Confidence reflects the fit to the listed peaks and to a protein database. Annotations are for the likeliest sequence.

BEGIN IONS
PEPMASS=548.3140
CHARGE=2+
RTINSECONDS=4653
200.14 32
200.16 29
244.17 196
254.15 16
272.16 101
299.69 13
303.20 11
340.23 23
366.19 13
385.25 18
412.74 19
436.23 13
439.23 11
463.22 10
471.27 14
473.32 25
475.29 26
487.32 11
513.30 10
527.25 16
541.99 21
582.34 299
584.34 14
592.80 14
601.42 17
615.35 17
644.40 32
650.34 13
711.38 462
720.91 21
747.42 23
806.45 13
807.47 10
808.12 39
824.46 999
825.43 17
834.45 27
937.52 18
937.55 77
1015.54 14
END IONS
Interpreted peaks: 582.34 y4; 711.38 y5 +E; 824.46 y6 +I; 412.74 y6(2+); 937.55 y7 +L; 272.16 b2 +(+57.02)-TL; 385.25 b3 +I; 806.45 y6-H2O; 254.15 b2-H2O; 244.17 a2
Match: (+57.02)-TLIEFLFR - moderate

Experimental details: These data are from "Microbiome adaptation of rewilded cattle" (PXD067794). The sample derives from Bos taurus. The sample: material: feces; setting: rewilded free-ranging herd, forest and coastal foraging; extract: microbial cell protein, in-gel tryptic digest. Peptides were generated by digestion with trypsin. Recorded on timsTOF Pro.